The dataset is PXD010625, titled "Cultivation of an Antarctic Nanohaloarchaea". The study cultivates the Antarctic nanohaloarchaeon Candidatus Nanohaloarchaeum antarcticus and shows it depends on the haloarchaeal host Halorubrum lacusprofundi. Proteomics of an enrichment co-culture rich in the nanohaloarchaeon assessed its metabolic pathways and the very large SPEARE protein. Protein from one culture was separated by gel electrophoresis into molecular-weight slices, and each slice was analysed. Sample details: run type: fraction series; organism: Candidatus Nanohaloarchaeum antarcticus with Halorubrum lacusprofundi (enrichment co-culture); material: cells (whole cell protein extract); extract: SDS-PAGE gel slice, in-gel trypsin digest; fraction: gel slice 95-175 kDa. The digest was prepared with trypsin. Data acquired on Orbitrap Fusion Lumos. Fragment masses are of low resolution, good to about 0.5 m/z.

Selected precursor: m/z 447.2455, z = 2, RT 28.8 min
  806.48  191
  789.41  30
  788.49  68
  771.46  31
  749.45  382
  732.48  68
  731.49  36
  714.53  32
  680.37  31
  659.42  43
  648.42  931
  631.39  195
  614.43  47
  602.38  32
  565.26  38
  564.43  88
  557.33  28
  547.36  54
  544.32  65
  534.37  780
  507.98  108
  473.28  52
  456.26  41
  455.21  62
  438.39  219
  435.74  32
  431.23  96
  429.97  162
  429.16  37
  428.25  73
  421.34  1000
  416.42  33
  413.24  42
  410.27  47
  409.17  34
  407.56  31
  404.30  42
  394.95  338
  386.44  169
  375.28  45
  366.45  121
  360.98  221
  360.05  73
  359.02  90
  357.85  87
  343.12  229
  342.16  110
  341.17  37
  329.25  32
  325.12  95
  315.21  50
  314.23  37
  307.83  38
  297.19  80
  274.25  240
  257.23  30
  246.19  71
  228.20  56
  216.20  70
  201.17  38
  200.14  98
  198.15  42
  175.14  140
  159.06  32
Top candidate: SGTNLFVR 99%
Chemical formula: C39H64N12O12
Calculated mass: 892.4767 Da
Precursor mass error: -0.2 ppm
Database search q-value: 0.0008
Fragment ions:
  175.14 y1
  228.20 b3-H2O
  246.19 b3
  257.23 y2-NH3
  274.25 y2
  342.16 b4-H2O
  343.12 b4-NH3
  366.45 y6-H2O 2+
  375.28 y6 2+
  394.95 y7-H2O 2+
  421.34 y3
  438.39 prec-H2O 2+
  455.21 b5-H2O
  473.28 b5
  534.37 y4
  602.38 b6-H2O
  631.39 y5-NH3
  648.42 y5
  731.49 y6-H2O
  732.48 y6-NH3
  749.45 y6
  788.49 y7-H2O
  806.48 y7